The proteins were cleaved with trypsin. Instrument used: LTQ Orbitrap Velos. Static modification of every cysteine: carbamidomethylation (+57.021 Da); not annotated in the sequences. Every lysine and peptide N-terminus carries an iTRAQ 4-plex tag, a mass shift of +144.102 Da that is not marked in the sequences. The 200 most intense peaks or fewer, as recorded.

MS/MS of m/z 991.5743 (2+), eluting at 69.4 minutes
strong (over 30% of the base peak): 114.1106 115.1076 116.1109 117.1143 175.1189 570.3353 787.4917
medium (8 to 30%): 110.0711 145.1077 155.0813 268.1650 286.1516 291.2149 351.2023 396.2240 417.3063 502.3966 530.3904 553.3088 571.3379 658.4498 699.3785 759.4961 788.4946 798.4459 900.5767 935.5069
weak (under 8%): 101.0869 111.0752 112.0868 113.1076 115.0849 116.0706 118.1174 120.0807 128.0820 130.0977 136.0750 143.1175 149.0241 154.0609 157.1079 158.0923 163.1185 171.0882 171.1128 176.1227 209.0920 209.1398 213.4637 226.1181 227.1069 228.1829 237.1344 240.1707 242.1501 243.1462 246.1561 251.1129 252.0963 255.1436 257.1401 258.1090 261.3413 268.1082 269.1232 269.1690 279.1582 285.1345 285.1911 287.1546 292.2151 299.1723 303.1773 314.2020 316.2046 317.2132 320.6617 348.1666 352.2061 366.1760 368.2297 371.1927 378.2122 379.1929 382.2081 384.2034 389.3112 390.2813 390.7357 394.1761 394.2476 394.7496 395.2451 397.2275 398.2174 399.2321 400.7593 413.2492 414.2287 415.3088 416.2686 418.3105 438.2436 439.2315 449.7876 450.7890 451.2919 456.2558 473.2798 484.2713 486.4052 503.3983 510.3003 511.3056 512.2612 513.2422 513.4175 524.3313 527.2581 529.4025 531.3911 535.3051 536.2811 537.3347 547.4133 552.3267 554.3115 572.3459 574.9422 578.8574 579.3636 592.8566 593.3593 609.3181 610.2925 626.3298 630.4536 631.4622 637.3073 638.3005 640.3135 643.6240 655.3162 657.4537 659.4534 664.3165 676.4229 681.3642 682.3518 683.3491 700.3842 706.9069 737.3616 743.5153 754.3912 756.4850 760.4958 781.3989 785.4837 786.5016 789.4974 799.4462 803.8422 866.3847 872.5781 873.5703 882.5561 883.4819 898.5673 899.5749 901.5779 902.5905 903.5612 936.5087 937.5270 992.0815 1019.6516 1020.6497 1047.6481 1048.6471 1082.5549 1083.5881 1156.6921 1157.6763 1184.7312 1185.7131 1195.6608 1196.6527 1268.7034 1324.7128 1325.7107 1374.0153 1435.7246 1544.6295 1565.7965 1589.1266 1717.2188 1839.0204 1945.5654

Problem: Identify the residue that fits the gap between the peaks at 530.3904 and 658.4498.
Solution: Observed 128.0594, residue mass 128.0586, matched to glutamine (Q).

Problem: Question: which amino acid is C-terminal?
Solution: Arginine (R).

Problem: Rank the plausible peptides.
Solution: KIQELFHVEPGLQR - secure

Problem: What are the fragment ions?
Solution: 175.1189 -> y1, 303.1773 -> y2, 473.2798 -> y4, 570.3353 -> y5, 699.3785 -> y6, 798.4459 -> y7, 935.5069 -> y8, 1195.6608 -> y10, 1324.7128 -> y11, 417.3063 -> b1, 530.3904 -> b2, 658.4498 -> b3, 787.4917 -> b4, 900.5767 -> b5, 1047.6481 -> b6, 592.8566 -> b7^2, 706.9069 -> b9^2, 157.1079 -> y1-H2O, 158.0923 -> y1-NH3, 286.1516 -> y2-NH3, 399.2321 -> y3-NH3, 456.2558 -> y4-NH3, 553.3088 -> y5-NH3, 681.3642 -> y6-H2O, 682.3518 -> y6-NH3, 1435.7246 -> y12-NH3, 389.3112 -> a1, 502.3966 -> a2, 630.4536 -> a3, 759.4961 -> a4, 872.5781 -> a5, 1019.6516 -> a6, 143.1175 -> internal GL-CO, 155.0813 -> internal PG, 171.1128 -> internal GL, 209.0920 -> internal EP-H2O, 209.1398 -> internal HV-CO, 227.1069 -> internal EP, 237.1344 -> internal HV, 242.1501 -> internal IQ, 257.1401 -> internal FH-CO, 258.1090 -> internal QE, 268.1650 -> internal PGL, 285.1345 -> internal FH, 299.1723 -> internal GLQ, 348.1666 -> internal HVE-H2O, 366.1760 -> internal HVE, 371.1927 -> internal IQE, 384.2034 -> internal FHV, 396.2240 -> internal PGLQ, 398.2174 -> internal LFH, 484.2713 -> internal IQEL, 513.2422 -> internal FHVE, 527.2581 -> internal ELFH, 110.0711 -> H immonium, 112.0868 -> R-NH3 immonium, 120.0807 -> F immonium, 145.1077 -> cleaved tag, 114.1106 -> tag reporter, 115.1076 -> tag reporter, 116.1109 -> tag reporter, 117.1143 -> tag reporter, 111.0752 -> H immonium M+1, 118.1174 -> tag reporter M+1, 176.1227 -> y1 M+1, 269.1690 -> internal PGL M+1, 287.1546 -> y2-NH3 M+1, 397.2275 -> internal PGLQ M+1, 418.3105 -> b1 M+1, 503.3983 -> a2 M+1, 531.3911 -> b2 M+1, 554.3115 -> y5-NH3 M+1, 571.3379 -> y5 M+1, 572.3459 -> y5 M+2, 593.3593 -> b7^2 M+1, 631.4622 -> a3 M+1, 659.4534 -> b3 M+1, 683.3491 -> y6-NH3 M+1, 700.3842 -> y6 M+1, 760.4958 -> a4 M+1, 788.4946 -> b4 M+1, 789.4974 -> b4 M+2, 799.4462 -> y7 M+1, 873.5703 -> a5 M+1, 901.5779 -> b5 M+1, 902.5905 -> b5 M+2, 936.5087 -> y8 M+1, 937.5270 -> y8 M+2, 1020.6497 -> a6 M+1, 1048.6471 -> b6 M+1, 1196.6527 -> y10 M+1, 1325.7107 -> y11 M+1

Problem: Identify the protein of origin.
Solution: E3 ubiquitin-protein ligase UHRF1 (UHRF1, Q96T88), residues 31 to 44.

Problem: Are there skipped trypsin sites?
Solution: The sequence shows 1: after K1.

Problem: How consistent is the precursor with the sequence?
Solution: The error is -0.6 ppm, given a calculated m/z of 991.5749.